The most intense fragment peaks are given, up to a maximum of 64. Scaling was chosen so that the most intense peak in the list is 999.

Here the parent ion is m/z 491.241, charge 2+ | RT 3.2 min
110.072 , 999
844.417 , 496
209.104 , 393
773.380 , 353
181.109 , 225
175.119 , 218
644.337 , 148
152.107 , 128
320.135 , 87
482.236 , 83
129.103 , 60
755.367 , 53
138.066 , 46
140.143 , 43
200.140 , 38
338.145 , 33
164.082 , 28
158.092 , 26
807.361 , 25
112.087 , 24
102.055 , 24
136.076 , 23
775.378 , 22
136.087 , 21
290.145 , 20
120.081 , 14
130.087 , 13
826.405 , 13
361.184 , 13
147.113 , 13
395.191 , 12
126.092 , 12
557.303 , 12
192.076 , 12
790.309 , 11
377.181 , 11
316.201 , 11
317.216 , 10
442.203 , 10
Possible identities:
- HAESK(+68.03)ADR - 0.99
Mods: crotonylation on K5 | Chemical formula: C40H64N14O15 | Calculated monoisotopic mass: 980.4676 Da | Intensity explained: 86% | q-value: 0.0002 | Protein match: Translation initiation factor IF-2 (infB, P0A706) | Position in protein: 268-275 | Protein's organism: Escherichia coli | Measured neutral mass: 980.467 Da | Residues whose order the peaks leave open: none
Interpreted peaks:
110.072 , 999 [H immonium]
844.417 , 496 [y7]
209.104 , 393 [b2]
773.380 , 353 [y6]
181.109 , 225 [a2]
175.119 , 218 [y1]
644.337 , 148 [y5]
152.107 , 128 [?]
320.135 , 87 [b3-H2O]
482.236 , 83 [parent-H2O++]
129.103 , 60 [?]
755.367 , 53 [y6-H2O]
138.066 , 46 [?]
140.143 , 43 [?]
200.140 , 38 [?]
338.145 , 33 [b3]
164.082 , 28 [?]
158.092 , 26 [y1-NH3]
807.361 , 25 [b7]
112.087 , 24 [R-NH3 immonium]
102.055 , 24 [E immonium]
136.076 , 23 [?]
775.378 , 22 [?]
136.087 , 21 [?]
290.145 , 20 [y2]
120.081 , 14 [?]
130.087 , 13 [?]
826.405 , 13 [y7-H2O]
361.184 , 13 [y3]
147.113 , 13 [?]
395.191 , 12 [?]
126.092 , 12 [?]
557.303 , 12 [y4]
192.076 , 12 [?]
790.309 , 11 [?]
377.181 , 11 [?]
316.201 , 11 [?]
317.216 , 10 [?]
442.203 , 10 [?]

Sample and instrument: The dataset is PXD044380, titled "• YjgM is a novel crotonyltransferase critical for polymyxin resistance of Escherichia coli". Sample organism: Escherichia coli. Experimental condition: material: whole-cell protein; genotype: wild type; extract: crotonyl-lysine peptide enrichment. Digest: trypsin. Which instrument and fragmentation? Q Exactive and HCD.